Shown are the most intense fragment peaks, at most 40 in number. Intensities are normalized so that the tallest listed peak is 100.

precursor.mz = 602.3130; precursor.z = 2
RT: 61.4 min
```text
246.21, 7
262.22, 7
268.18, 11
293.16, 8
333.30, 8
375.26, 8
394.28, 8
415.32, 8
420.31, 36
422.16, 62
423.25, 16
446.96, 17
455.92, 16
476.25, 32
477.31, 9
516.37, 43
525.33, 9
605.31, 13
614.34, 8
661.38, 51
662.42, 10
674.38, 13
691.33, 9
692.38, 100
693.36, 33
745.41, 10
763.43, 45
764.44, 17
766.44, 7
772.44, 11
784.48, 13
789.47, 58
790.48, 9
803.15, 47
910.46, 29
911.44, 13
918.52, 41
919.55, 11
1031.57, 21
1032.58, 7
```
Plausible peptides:
1. ATLEQAGLSADK	secure, 99%
Error: -2.4 ppm; Intensity explained: 42%; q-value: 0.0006; Neutral mass: 1202.611 Da
Peak identities:
y(2) 262.22
b(3)-18 268.18
y(3) 333.30
b(4) 415.32
y(4) 420.31
y(10)^2 516.37
b(5)-18 525.33
b(6) 614.34
y(7) 661.38
y(7)+i 662.42
b(8)-18 766.44
y(8)-17 772.44
b(8) 784.48
y(8) 789.47
y(8)+i 790.48
y(9) 918.52
y(9)+i 919.55
y(10) 1031.57
y(10)+i 1032.58

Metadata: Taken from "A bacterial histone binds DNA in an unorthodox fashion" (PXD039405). Conditions of this sample: organism: Bdellovibrio bacteriovorus; material: cells; extract: sucrose gradient top fraction (soluble cytosolic proteins); method: LTQ Orbitrap Velos, CID, 120 min stepped gradient. Proteolysis was carried out with trypsin. Spectra were acquired by CID fragmentation. Fragments were measured at unit resolution, so match them within 0.5 m/z.